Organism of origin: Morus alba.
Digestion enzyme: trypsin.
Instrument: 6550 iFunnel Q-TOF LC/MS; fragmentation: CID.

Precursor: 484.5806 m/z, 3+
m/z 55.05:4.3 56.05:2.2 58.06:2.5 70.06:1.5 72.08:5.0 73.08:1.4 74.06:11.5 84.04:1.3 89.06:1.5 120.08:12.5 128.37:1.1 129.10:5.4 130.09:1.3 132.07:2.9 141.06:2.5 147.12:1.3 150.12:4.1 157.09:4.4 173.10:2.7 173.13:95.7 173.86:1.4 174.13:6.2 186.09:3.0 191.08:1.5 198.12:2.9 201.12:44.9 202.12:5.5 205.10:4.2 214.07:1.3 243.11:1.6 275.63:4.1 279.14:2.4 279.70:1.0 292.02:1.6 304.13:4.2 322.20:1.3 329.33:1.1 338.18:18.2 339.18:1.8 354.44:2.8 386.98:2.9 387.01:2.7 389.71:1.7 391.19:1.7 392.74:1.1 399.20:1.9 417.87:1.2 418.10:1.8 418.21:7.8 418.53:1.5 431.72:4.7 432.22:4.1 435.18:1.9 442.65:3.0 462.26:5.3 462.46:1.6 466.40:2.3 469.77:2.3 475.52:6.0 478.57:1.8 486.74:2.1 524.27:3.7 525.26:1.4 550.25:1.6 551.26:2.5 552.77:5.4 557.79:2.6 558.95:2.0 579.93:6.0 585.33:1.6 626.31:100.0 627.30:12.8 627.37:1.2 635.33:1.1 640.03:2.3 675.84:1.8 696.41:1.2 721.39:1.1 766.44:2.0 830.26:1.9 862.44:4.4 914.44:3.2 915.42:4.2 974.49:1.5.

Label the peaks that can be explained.
338.18	y(2)
550.25	y(4)
275.63	y(4)^2
862.44	y(7)
431.72	y(7)^2
524.27	y(9)^2
552.77	y(10)^2
626.31	y(11)^2
675.84	y(12)^2
201.12	b(2)
557.79	b(11)^2
486.74	y(8)-H2O^2
74.06	a(1)
173.13	a(2)
478.57	precursor-H2O^3
205.10	internal FG
243.11	internal GGQ
72.08	V immonium
120.08	F immonium

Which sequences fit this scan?
TVFGGQPSKPDYR
Confidence: almost certain, 99%
Alternative assignments: none

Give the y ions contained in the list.
y2, y4, y7, y9, y10, y11 and y12.

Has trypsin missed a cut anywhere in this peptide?
None.

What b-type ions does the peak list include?
b2 and b11.

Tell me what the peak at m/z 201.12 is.
The ion b(2) gives the peak at m/z 201.12; it corresponds to the first 2 residues (TV), charge 1+.